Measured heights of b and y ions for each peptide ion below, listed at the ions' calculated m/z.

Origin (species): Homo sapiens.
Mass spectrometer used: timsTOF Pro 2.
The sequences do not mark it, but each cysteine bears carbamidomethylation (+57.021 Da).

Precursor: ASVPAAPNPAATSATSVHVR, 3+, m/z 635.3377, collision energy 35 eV
698.394: 100 <y6+>
598.823: 66 <y12++>
597.347: 64 <y5+>
769.432: 58 <y7+>
704.371: 57 <y14++>
550.296: 49 <y11++>
1028.548: 48 <y10+>
856.464: 43 <y8+>
655.844: 40 <y13++>
428.735: 38 <y8++>
823.934: 38 <y17++>
514.778: 38 <y10++>
355.198: 30 <b4+>
775.408: 30 <y16++>
947.495: 30 <b11+>
739.889: 26 <y15++>
510.315: 26 <y4+>
876.457: 25 <b10+>
708.367: 24 <b8+>
411.246: 23 <y3+>
1099.585: 22 <y11+>
1196.638: 19 <y12+>
1478.771: 12 <y15+>
1407.734: 11 <y14+>
957.511: 10 <y9+>
805.420: 3 <b9+>

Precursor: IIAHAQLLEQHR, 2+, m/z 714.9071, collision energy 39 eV
994.543: 100 <y8+>
569.279: 80 <y4+>
634.367: 57 <b6+>
227.175: 56 <b2+>
682.363: 56 <y5+>
506.309: 55 <b5+>
989.578: 49 <b9+>
795.447: 48 <y6+>
747.451: 44 <b7+>
1202.639: 38 <y10+>
435.271: 37 <b4+>
298.213: 33 <b3+>
1131.602: 33 <y9+>
923.506: 31 <y7+>
860.535: 30 <b8+>

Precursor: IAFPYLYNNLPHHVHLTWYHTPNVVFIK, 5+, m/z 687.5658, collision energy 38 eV
816.498: 100 <y7+>
752.901: 93 <y12++>
917.545: 92 <y8+>
332.197: 90 <b3+>
840.438: 84 <b14++>
408.753: 83 <y7++>
592.313: 76 <b5+>
877.972: 76 <y14++>
527.806: 75 <y9++>
996.036: 70 <y16++>
407.265: 65 <y3+>
1054.604: 61 <y9+>
1217.668: 56 <y10+>
719.445: 53 <y6+>
705.397: 42 <b6+>
1113.092: 29 <y18++>
982.503: 8 <b8+>